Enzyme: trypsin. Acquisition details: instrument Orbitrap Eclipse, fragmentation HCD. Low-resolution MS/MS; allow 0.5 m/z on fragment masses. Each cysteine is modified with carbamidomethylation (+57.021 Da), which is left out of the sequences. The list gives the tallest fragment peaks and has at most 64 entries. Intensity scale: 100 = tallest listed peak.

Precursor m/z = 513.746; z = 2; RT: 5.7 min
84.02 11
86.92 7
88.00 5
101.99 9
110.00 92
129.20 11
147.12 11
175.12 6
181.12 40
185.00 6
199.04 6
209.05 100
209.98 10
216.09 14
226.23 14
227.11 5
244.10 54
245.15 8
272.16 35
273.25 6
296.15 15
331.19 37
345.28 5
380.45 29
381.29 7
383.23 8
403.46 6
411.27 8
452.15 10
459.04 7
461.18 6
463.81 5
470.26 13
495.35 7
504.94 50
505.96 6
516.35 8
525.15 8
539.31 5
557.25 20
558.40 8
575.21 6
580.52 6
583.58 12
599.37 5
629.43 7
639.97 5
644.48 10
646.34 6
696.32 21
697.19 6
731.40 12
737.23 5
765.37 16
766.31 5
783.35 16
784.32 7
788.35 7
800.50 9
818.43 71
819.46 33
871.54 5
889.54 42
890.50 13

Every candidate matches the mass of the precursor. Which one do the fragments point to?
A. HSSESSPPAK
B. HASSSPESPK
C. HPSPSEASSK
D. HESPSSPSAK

B fits best. Matched ions (b and y): 2 for A, 14 for B, 3 for C and 4 for D.

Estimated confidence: firm
Assignments:
ion	m/z
y1-H2O	129.20
y1	147.12
a2	181.12
b2	209.05
y2-H2O	226.23
y2	244.10
b3	296.15
y3	331.19
b4	383.23
b5-H2O	452.15
b5	470.26
p-H2O++	504.94
y5	557.25
y5 M+1	558.40
y6	644.48
b7	696.32
b7 M+1	697.19
y7	731.40
b8-H2O	765.37
b8-H2O M+1	766.31
b8	783.35
b8 M+1	784.32
y8	818.43
y8 M+1	819.46
y9	889.54
y9 M+1	890.50